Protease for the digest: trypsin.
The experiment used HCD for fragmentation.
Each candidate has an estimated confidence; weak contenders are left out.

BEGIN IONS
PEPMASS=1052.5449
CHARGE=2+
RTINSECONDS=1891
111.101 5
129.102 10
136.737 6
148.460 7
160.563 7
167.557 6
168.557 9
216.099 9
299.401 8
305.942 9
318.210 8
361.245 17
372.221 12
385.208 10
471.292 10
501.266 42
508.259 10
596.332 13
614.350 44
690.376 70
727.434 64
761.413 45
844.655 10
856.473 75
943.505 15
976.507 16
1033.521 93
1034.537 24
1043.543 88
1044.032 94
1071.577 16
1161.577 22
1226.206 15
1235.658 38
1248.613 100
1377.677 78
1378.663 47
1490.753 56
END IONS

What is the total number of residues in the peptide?
21 residues long.

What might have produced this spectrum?
KTAAELLQ(deam)SQGSQAGGSQTLK - near certain, 99%

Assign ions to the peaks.
129.102 → y1-H2O
216.099 → int(SQ)
361.245 → y3
372.221 → b4
385.208 → int(AAEL)
471.292 → y4-H2O
501.266 → b5
508.259 → y11-H2O^2
596.332 → b6-H2O
614.350 → b6
690.376 → y7
727.434 → b7
761.413 → y8
856.473 → b8
943.505 → b9
976.507 → y10
1033.521 → y11
1043.543 → precursor-H2O^2
1044.032 → precursor-NH3^2
1071.577 → b10
1161.577 → y12
1248.613 → y13
1377.677 → y14
1490.753 → y15